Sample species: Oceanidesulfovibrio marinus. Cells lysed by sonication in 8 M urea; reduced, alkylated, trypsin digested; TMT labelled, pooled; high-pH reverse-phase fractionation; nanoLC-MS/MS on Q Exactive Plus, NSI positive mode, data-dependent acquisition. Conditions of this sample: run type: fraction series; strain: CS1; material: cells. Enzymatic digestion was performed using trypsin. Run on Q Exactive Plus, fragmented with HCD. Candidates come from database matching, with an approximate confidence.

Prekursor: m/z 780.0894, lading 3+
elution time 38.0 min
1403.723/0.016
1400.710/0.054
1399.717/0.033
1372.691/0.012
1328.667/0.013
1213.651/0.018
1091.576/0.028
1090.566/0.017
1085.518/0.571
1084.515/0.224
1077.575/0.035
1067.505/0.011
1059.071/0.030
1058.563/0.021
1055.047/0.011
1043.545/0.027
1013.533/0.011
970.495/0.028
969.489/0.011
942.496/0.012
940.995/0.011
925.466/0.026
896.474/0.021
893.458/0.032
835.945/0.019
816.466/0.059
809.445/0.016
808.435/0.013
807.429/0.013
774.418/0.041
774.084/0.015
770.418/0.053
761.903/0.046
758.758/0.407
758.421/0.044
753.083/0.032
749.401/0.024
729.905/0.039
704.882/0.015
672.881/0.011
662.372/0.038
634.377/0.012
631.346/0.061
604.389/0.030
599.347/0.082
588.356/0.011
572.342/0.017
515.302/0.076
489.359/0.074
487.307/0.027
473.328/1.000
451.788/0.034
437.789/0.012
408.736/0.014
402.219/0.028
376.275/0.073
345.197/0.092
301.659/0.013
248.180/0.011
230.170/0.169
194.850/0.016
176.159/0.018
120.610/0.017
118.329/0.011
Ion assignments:
230.170: cleaved tag
345.197: b1
376.275: y1
408.736: y5++
451.788: b4++
489.359: y2
604.389: y3
631.346: b7++
704.882: b8++
758.758: prec-CH4SO+++
761.903: b9++
774.084: prec-H2O+++
774.418: prec-NH3+++
816.466: y5
940.995: y12++
1077.575: y7
1372.691: y10-CH4SO
Assignment: (+229.16)-DLSK(+229.16)PM(+15.99)DFNPDDIK(+229.16)
Estimated probability: 99%
Competing matches: none found
Molecular formula: C95[13C]12H171N20[15N]3O32S
Precursor mass error: -1.3 ppm
Matched intensity: 29%
Bond coverage: 9 of 13
Source protein: Periplasmic [NiFe] hydrogenase large subunit (DQK91_07035, A0A6P1ZIP9)